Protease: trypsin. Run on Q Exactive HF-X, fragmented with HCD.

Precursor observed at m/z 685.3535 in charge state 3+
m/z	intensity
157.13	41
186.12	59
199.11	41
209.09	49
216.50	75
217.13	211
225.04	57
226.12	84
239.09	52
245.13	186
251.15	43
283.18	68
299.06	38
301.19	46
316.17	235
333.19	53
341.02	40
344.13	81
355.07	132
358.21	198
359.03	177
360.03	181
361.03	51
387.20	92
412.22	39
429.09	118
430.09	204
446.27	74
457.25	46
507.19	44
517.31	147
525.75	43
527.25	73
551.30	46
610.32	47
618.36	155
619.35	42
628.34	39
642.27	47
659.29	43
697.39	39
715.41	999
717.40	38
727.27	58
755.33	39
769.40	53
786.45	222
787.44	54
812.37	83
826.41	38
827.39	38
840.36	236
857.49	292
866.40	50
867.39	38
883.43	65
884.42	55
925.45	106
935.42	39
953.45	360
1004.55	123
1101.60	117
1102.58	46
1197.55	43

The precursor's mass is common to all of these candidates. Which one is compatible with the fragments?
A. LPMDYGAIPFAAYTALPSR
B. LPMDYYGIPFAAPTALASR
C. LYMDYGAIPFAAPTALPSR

B

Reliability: 0.99
Marked peaks: y3 333.19, y4 446.27, y5 517.31, y6 618.36, y7 715.41, y7 2+ 358.21, y8 786.45, y9 857.49, y10 1004.55, y11 1101.60, y11 2+ 551.30, b7 840.36, b8 953.45, y2-NH3 245.13, y3-NH3 316.17, a7 812.37, a8 925.45, internal PT 199.11, internal PMD 344.13, internal PFAA 387.20, internal PMDY 507.19, internal PMDYYG 727.27